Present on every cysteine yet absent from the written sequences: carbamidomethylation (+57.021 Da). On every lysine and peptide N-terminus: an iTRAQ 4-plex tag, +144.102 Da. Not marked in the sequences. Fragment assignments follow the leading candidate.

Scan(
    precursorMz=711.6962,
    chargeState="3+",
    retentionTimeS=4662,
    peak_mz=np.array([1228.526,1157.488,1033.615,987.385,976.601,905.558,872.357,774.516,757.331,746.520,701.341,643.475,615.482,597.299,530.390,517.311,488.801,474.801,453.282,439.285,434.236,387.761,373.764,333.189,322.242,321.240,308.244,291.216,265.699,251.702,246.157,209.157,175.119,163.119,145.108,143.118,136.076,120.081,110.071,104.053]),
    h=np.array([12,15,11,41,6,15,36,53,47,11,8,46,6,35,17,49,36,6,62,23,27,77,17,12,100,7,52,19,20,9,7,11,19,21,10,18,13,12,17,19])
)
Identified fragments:
175.12 → y1
246.16 → y2
333.19 → y3
434.24 → y4
597.30 → y5
757.33 → y6
872.36 → y7
987.39 → y8
1157.49 → y10
1228.53 → y11
209.16 → b1²⁺
530.39 → b2
265.70 → b2²⁺
643.48 → b3
322.24 → b3²⁺
774.52 → b4
387.76 → b4²⁺
905.56 → b5
453.28 → b5²⁺
976.60 → b6
488.80 → b6²⁺
1033.62 → b7
517.31 → b7²⁺
615.48 → a3
746.52 → a4
104.05 → imm(M)
136.08 → imm(Y)
145.11 → cleaved tag
Possible identities:
1. KLLMMAGIDDCYTSAR - 99%
Modified residues: only the fixed ones; Molecular formula: C85[13C]6H153N23[15N]2O27S3; Calculated monoisotopic mass: 2132.0672 Da; Mass error: -0.2 ppm; Intensity explained: 79%; Bonds covered: 15 of 15; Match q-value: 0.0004; From protein: Small ribosomal subunit protein uS5 (RPS2, P15880); Taxon: Homo sapiens; Order not shown by the fragments: none

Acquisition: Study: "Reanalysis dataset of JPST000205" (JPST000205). Biological source: Homo sapiens. The digesting enzyme was trypsin. Acquisition instrument: LTQ Orbitrap Velos.